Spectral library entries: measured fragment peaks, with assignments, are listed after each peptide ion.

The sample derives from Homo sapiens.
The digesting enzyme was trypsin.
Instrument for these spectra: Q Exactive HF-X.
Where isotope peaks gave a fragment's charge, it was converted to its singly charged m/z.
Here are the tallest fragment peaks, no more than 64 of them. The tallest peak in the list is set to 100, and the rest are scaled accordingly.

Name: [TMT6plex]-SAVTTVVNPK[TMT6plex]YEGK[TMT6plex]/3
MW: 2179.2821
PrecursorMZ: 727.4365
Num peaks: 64
110.07 40
136.08 7 imm. Y
154.09 13
162.09 9
173.15 8
174.09 8
175.12 18
180.10 9
188.11 7
195.11 10
206.12 18
230.17 100 intact tag
232.13 10
239.14 15
258.15 22
265.15 35
272.17 7
284.16 10
291.17 30
299.18 8
302.18 10
317.19 22
317.20 11 b(1)
343.20 41
369.22 18
376.22 10
376.28 28 y(1)
387.23 13
388.24 17 b(2)
402.24 11
428.26 12
433.30 20 y(2)
454.27 20
472.28 17
487.31 19 b(3)
539.32 31
557.33 31
562.34 14 y(3)
588.36 12 b(4)
608.39 10
624.38 39
642.39 62
671.39 9 b(5)-H2O
689.40 17 b(5)
709.43 30
725.41 17 y(4)
788.47 16 b(6)
887.54 16 b(7)
1001.58 10 b(8)
1001.64 14
1003.58 16
1012.09 16
1022.59 8
1024.60 15
1179.72 88 y(6)
1293.76 24 y(7)
1296.68 9
1453.80 24
1455.90 9 b(10)
1693.99 11 y(11)
1951.13 10
2025.18 56
2162.28 13
2180.30 89 parent
How sure: confident

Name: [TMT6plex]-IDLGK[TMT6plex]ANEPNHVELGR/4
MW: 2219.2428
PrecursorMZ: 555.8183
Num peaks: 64
102.06 4 imm. E
110.07 42 imm. H
112.09 4 imm. R-NH3
116.07 3
120.08 3
158.09 9 y(1)-NH3
175.12 29 y(1)
209.14 4
214.32 4
215.11 5 y(2)-NH3
229.12 3 int. DL
230.17 38 intact tag
232.14 3 y(2)
315.26 3 a(1)
322.19 33
343.26 4 b(1)
345.23 14 y(3)
367.23 3
376.28 3
404.28 3
416.24 3
456.26 4 y(4)-H2O
458.28 14 b(2)
474.27 30 y(4)
480.31 3
489.28 4
568.37 4
573.34 24 y(5)
575.87 3
659.36 3
696.42 3
710.40 13 y(6)
719.42 3
747.93 3
824.44 4 y(7)
904.47 6 y(8)-NH3
921.49 7 y(8)
936.59 7
968.63 6
985.65 17 b(5)
1021.68 3
1028.69 4 a(6)
1049.68 6
1056.68 12 b(6)
1141.73 7
1170.73 22 b(7)
1178.72 16
1188.65 3
1190.66 3
1271.78 22 a(8)
1292.76 21
1299.77 34 b(8)
1345.78 30
1352.73 7
1356.76 4
1396.82 5 b(9)
1465.84 10
1482.87 7 a(10)
1510.87 99 b(10)
1602.91 6
1622.97 6
1630.90 5 b(11)-NH3
1666.99 100
2203.23 4
How sure: confident